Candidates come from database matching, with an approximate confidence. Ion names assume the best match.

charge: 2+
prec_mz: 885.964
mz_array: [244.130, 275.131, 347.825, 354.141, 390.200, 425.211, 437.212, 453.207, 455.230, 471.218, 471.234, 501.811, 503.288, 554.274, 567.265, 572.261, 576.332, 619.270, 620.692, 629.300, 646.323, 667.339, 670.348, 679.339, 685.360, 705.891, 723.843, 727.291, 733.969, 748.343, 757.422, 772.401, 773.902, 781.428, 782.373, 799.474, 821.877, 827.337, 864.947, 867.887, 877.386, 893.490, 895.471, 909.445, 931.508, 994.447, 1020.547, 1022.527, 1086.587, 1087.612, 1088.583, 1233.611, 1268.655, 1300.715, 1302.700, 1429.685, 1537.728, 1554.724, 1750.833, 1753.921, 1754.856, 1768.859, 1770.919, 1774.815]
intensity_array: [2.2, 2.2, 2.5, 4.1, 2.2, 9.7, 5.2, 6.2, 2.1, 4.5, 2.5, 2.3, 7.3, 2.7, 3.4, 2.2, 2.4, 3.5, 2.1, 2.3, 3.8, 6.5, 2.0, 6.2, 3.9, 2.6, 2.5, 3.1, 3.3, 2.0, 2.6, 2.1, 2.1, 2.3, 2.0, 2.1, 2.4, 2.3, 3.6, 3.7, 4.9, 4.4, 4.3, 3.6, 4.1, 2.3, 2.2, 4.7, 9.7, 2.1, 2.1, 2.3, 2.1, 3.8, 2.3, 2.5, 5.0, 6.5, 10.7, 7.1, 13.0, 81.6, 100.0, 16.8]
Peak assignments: 390.200 [y(3)], 503.288 [y(4)], 1086.587 [y(9)], 1300.715 [y(10)], 757.422 [y(12)++], 471.218 [b(4)], 685.360 [b(5)], 1268.655 [b(10)], 244.130 [y(2)-NH3], 354.141 [b(3)-H2O], 453.207 [b(4)-H2O], 667.339 [b(5)-H2O], 782.373 [b(6)-NH3], 909.445 [b(7)-H2O], 455.230 [b(7)-H2O++]
Peptide call: EQNVK(+86.04)NQDLILENK
Confidence: weak
Precursor neutral mass: 1769.913 Da

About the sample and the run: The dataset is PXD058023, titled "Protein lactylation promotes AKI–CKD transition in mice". Sample species: Mus musculus. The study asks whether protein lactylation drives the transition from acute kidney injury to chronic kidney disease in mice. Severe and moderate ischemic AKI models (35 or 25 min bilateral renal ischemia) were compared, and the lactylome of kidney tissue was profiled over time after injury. The sample: material: kidney. Proteolytic enzyme: trypsin. Mass spectrometer used: timsTOF Pro. The peak lists were processed by MaxQuant, which moves fragments of known charge to their 1+ m/z.